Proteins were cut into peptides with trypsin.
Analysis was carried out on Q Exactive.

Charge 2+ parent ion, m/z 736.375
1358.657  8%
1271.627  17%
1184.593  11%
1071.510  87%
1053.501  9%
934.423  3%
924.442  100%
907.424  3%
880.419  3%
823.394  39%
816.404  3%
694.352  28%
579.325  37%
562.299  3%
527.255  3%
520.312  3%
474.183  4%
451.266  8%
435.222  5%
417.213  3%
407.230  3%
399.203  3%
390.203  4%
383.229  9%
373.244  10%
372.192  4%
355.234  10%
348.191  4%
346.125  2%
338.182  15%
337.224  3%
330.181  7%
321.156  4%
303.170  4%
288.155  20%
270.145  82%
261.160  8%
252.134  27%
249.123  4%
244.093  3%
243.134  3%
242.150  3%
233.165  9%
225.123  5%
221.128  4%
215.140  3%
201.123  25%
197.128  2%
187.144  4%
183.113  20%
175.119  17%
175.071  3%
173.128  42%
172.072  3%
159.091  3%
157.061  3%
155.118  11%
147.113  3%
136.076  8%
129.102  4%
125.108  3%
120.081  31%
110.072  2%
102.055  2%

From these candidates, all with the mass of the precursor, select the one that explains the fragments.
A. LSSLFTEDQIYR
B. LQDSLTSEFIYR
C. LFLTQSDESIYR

A. Matched b and y ions by option: 13 for A, 5 for B and 5 for C.

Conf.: confident, 99%
Marked peaks:
924.442	y7
1071.510	y8
270.145	b3-H2O
173.128	a2
823.394	y6
579.325	y4
120.081	imm. F
694.352	y5
201.123	b2
288.155	b3
183.113	b2-H2O
175.119	y1
1271.627	y10
338.182	y2
1184.593	y9
1053.501	y8-H2O
383.229	b4-H2O
233.165	int. LF-CO
136.076	imm. Y
451.266	y3
1358.657	y11
261.160	int. LF
330.181	int. SLF-H2O
435.222	int. SSLF
321.156	y2-NH3
249.123	int. FT
348.191	int. SLF
221.128	int. FT-CO
474.183	int. TEDQ
527.255	y8-H2O++
244.093	int. DQ
562.299	y4-NH3
157.061	int. SS-H2O
242.150	int. QI
175.071	int. SS
102.055	imm. E
346.125	int. TED